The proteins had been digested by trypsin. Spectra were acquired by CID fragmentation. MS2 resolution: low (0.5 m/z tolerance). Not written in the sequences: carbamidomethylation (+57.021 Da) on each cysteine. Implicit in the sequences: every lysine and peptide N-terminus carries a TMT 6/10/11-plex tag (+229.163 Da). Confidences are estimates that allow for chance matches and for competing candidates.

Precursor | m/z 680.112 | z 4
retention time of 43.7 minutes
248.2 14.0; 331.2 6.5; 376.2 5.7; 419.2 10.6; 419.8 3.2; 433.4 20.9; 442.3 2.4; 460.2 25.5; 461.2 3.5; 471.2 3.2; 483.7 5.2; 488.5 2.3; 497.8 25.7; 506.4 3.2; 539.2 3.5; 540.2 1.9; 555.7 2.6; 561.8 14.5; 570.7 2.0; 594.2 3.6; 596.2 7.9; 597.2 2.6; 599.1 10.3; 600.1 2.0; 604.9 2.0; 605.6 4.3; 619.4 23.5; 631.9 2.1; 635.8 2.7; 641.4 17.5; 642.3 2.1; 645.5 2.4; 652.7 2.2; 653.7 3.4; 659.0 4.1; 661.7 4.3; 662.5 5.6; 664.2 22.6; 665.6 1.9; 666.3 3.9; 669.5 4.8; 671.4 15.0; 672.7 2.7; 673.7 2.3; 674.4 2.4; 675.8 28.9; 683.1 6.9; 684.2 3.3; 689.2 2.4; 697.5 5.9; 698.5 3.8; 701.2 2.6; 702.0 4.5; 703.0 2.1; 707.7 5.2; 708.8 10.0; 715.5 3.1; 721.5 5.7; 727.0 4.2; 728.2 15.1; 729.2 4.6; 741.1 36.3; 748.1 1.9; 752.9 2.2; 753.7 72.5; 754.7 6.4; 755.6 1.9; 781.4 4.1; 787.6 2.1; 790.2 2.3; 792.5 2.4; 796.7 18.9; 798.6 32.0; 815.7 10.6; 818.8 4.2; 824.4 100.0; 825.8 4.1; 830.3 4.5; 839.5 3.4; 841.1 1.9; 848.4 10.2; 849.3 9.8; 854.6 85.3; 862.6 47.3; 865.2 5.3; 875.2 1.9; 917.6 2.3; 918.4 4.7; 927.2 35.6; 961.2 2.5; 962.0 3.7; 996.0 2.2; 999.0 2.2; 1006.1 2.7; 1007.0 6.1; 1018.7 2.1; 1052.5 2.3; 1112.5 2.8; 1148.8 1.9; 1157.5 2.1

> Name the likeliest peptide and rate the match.
QIQEHEQDSALREQLSGYK
Confidence: 99%
Alternative assignments: n/a

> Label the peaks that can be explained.
376.2: y_1; 433.4: b_5++; 471.2: b_2; 497.8: b_6++; 539.2: y_2; 561.8: b_7++; 596.2: y_3; 597.2: y_3 iso1; 599.1: b_3; 600.1: b_3 iso1; 619.4: b_8++; 641.4: b_14+++; 661.7: y_9++; 664.2: y_15+++; 675.8: parent-H2O++++; 683.1: y_4; 684.2: y_4 iso1; 728.2: b_4; 729.2: b_4 iso1; 741.1: y_11++; 798.6: y_12++; 824.4: b_12-NH3++ or b_12-H2O++; 862.6: y_13++; 865.2: b_5; 927.2: y_14++

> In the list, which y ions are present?
y1, y2, y3, y4, y9, y11, y12, y13, y14 and y15.